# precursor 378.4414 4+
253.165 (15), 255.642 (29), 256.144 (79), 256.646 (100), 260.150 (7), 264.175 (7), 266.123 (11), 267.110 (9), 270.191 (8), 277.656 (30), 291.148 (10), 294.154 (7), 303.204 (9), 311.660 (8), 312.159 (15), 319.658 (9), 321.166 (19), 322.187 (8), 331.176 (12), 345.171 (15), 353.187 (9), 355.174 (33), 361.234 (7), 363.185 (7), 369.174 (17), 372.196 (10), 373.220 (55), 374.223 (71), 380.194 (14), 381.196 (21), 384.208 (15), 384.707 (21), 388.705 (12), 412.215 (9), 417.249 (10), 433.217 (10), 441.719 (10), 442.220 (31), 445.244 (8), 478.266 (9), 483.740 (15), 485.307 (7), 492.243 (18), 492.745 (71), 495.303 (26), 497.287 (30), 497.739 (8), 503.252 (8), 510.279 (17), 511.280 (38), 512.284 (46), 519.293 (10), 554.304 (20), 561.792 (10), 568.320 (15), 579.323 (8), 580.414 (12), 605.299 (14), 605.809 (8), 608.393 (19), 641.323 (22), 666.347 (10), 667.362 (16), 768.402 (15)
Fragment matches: 478.266 (y4), 412.215 (y7^2 +HAH), 561.792 (y10^2 +VEA), 605.299 (y11^2 +S), 345.171 (b10^3), 503.252 (y9-H2O^2)
Proposed sequence: MVASVEAHAHPAYK, probability 90%
Modified residues: none | Calculated monoisotopic mass: 1509.7398 Da | Explained intensity: 5% | Cleavages seen: 4 of 13 | Protein: Oxidoreductase, 2-nitropropane dioxygenase family (MXAN_0483, Q1DF20) | Location: 243-256 | Protein's organism: Myxococcus xanthus | Neutral mass: 1509.736 Da

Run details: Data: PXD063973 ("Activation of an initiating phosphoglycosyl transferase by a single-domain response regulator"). The sample comes from Myxococcus xanthus DK 1622. The sample: strain: DK1622 background; material: cells. Digested with trypsin. Spectra were recorded on Orbitrap Exploris 480 using HCD fragmentation.